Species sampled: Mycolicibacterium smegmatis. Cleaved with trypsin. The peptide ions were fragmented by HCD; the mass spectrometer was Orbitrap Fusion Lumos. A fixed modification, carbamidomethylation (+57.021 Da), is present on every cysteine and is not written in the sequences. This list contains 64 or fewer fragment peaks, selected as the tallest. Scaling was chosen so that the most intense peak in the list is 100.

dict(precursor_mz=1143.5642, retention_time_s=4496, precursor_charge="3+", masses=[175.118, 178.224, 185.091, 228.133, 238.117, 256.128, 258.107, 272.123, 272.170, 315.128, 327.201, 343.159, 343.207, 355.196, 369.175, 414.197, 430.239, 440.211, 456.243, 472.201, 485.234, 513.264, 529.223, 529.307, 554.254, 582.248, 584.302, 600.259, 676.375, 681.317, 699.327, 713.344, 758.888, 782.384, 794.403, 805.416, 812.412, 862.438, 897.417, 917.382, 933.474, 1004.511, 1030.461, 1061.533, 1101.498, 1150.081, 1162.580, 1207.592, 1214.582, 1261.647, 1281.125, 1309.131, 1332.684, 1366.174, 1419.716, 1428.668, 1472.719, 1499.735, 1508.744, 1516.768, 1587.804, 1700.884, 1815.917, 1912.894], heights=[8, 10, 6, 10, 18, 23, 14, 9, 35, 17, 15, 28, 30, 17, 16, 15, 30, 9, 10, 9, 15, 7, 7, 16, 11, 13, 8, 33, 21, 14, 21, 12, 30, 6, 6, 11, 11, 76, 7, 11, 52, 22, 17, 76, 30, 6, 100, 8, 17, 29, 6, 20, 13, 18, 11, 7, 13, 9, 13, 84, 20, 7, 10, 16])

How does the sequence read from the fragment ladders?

For precursor m/z 1143.5642 and charge 3+: neutral mass 3427.671 Da.

Reading the y ions from the C-terminus, with water plus a proton (19.018) as the start:
y1 175.118: +156.100 = R
y2 272.170: +97.052 = P
y3 343.207: +71.037 = A
y4 430.239: +87.032 = S
y5 529.307: +99.068 = V
y6 676.375: +147.068 = F
y7 805.416: +129.041 = E
y8 862.438: +57.022 = G
y9 933.474: +71.036 = A
y10 1004.511: +71.037 = A
y11 1061.533: +57.022 = G
y12 1162.580: +101.047 = T
y13 1261.647: +99.067 = V
y14 1332.684: +71.037 = A
y15 1419.716: +87.032 = S
y16 1516.768: +97.052 = P
y17 1587.804: +71.036 = A
y18 1700.884: +113.080 = L/I
y19 1815.917: +115.033 = D
End of the y ladder to MH+: 1612.76 = a gap, not read here

b-ion series, N-terminus onward, starting at 1.007 (a proton):
b(n) 228.133: +227.126 = a gap, perhaps A + R, or L/I + N, or Q + V
b(n) 343.159: +115.026 = D
b(n) 414.197: +71.038 = A
b(n) 485.234: +71.037 = A
b(n) 600.259: +115.025 = D
b(n) 699.327: +99.068 = V
b(n) 812.412: +113.085 = L/I
b(n) 1912.894: +1100.482 = a gap, not read here

Joining the ladders at b 812.412 and y 1815.917: 801.36 = a gap, not read here

Together the steps give <gap 227.126>DAADVL<gap 801.36>DLAPSAVTGAAGEFVSAPR, with each open stretch written as its mass. L is written for L/I.

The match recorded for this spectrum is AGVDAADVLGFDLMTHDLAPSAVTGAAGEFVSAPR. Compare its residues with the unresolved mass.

227.126 Da is AGV, whose residues add up to 227.127.
801.36 Da is GFDLMTH, whose residues add up to 801.348.
Its calculated mass is 3427.672 Da, and the precursor gives 3427.671.

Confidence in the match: 0.99
Explained peaks: 175.118 (y1) | 272.170 (y2) | 343.207 (y3) | 430.239 (y4) | 529.307 (y5) | 676.375 (y6) | 805.416 (y7) | 862.438 (y8) | 933.474 (y9) | 1004.511 (y10) | 1061.533 (y11) | 1162.580 (y12) | 1261.647 (y13) | 1332.684 (y14) | 1419.716 (y15) | 1516.768 (y16) | 758.888 (y16^2) | 1587.804 (y17) | 794.403 (y17^2) | 1700.884 (y18) | 1815.917 (y19) | 1309.131 (y26^2) | 1472.719 (y29^2) | 228.133 (b3) | 343.159 (b4) | 414.197 (b5) | 485.234 (b6) | 600.259 (b7) | 699.327 (b8) | 812.412 (b9) | 1912.894 (b19) | 1499.735 (y16-NH3) | 582.248 (b7-H2O) | 681.317 (b8-H2O) | 185.091 (internal PS) | 238.117 (internal APS-H2O) | 256.128 (internal APS) | 258.107 (internal DAA) | 272.123 (internal GVD) | 355.196 (internal PSAV) | 456.243 (internal PSAVT) | 513.264 (internal PSAVTG)